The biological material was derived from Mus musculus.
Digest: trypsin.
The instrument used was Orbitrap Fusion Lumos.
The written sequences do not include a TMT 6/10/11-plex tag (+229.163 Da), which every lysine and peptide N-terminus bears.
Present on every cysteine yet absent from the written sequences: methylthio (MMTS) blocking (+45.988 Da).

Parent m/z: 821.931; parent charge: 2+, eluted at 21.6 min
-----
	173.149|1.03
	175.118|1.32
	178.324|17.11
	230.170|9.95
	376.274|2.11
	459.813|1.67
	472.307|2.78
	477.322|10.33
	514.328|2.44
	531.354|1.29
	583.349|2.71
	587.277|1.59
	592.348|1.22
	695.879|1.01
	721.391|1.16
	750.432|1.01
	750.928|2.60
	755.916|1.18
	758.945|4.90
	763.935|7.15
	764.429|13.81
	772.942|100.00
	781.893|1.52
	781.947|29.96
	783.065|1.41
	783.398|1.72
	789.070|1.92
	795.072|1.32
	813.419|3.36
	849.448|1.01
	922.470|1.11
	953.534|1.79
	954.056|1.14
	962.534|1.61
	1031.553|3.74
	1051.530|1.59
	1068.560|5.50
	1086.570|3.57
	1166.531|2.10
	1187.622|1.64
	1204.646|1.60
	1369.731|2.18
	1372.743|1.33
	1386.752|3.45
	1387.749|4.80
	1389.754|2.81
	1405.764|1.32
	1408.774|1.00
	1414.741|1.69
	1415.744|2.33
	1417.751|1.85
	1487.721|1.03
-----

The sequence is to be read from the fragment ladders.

The precursor appears at m/z 821.931 with charge 2+; its neutral mass is 1641.847 Da.

y ladder from the C-terminus, baseline water + proton = 19.018:
y1 376.274: +357.256 = K(+229.16)
y2 477.322: +101.048 = T
y3 592.348: +115.026 = D
y4 721.391: +129.043 = E
y5 849.448: +128.057 = Q
y6 962.534: +113.086 = L/I
Delta (MH+ - last y): 680.32 = a gap (residues unknown)

b ladder as read from the N-terminus, with a proton (1.007) as the base:
b2 514.328: +513.321 = perhaps Q + R, after taking off the terminal +229.16 (order unknown)
b? 922.470: +408.142 = a gap (residues unknown)
b? 1166.531: +244.061 = perhaps D + E (order unknown)
Gap between the last b ion and the whole peptide (MH+, less water): 458.31 = perhaps K(+229.16) + T (order unknown)

From b 514.328, y 962.534 and the neutral mass: 167.00 = S(+79.97)

So far the sequence reads [513.321]S[Phospho]LQEDTK, with masses in place of the unread parts. L stands for leucine or isoleucine, which have the same mass.

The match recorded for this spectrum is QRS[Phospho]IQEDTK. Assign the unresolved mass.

- [TMT6plex]-QR: calculated 513.323, observed 513.321
Its calculated mass is 1641.849 Da, and the precursor gives 1641.847.

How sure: secure
Assignments: intact tag at 230.170; y1 at 376.274; y2 at 477.322; b2 at 514.328; b3-H3PO4 at 583.349; y3 at 592.348; y4 at 721.391; parent-H3PO4++ at 772.942; parent-NH3++ at 813.419; y5 at 849.448; b5 at 922.470; b6-H3PO4 at 953.534; y6 at 962.534; y7-H3PO4 at 1031.553; b7-H3PO4 at 1068.560; b7 at 1166.531